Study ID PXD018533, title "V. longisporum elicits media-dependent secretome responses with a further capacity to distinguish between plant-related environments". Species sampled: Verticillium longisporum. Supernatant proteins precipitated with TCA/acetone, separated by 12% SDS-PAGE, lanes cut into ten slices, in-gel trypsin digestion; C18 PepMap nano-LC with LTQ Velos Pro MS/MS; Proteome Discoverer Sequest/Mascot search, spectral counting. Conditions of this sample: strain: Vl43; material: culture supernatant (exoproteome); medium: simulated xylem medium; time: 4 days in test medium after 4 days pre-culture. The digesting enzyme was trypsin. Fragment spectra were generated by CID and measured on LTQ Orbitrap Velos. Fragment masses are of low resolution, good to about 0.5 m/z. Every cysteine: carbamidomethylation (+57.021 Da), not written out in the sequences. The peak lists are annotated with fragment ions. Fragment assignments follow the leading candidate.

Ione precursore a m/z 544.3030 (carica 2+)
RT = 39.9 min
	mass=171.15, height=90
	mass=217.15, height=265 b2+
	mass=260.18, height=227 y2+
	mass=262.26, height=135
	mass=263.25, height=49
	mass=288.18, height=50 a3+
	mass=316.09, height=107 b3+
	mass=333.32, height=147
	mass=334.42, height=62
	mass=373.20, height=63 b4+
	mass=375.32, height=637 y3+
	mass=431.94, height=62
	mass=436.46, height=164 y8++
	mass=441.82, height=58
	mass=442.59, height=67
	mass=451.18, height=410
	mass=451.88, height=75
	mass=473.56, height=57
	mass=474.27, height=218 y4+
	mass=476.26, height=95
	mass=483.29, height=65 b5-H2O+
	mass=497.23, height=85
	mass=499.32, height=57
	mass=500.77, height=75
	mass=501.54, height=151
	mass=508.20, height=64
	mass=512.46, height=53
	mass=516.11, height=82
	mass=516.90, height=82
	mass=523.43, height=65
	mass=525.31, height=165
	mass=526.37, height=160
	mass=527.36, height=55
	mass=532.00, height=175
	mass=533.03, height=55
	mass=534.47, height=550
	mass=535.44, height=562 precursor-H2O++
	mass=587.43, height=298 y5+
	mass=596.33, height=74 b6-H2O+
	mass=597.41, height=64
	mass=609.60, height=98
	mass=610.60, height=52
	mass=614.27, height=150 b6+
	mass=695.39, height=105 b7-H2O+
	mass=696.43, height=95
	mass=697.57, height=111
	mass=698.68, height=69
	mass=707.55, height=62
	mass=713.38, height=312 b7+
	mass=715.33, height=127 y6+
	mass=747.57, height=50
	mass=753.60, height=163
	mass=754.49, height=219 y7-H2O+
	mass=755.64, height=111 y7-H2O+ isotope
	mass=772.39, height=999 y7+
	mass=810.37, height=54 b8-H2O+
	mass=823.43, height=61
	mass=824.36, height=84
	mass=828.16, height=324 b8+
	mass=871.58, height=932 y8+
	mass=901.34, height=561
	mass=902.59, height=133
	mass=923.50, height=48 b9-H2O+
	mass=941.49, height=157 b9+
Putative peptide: TDVGQLVDLK
Chance of being right: 99%
Mods: none
Monoisotopic mass: 1086.5921 Da
Matched intensity: 57%
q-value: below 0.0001
Measured neutral mass: 1086.591 Da
Stretches of unproven order: T1-D2